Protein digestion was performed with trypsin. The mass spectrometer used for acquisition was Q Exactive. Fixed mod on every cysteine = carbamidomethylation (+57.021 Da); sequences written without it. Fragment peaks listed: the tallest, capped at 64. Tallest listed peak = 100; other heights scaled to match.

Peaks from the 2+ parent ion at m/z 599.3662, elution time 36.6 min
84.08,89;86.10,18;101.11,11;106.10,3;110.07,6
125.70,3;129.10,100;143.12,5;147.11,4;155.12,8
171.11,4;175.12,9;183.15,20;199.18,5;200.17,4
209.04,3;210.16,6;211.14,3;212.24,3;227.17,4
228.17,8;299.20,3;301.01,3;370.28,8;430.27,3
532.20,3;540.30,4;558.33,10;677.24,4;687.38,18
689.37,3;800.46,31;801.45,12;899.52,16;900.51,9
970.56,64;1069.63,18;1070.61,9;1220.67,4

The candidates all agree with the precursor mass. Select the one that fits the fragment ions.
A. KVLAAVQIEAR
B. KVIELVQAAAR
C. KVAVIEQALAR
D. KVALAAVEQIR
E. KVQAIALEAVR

C, sequence KVAVIEQALAR.

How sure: secure, 99%
Fragment annotation:
ion	m/z
immonium K-NH3	84.08
immonium L/I	86.10
a1	101.11
internal VA-CO	143.12
internal VA	171.11
y1	175.12
a2	200.17
b2-H2O	210.16
b2-NH3	211.14
b2	228.17
b3	299.20
y4	430.27
y5	558.33
y6	687.38
y7	800.46
y8	899.52
y9	970.56
y10	1069.63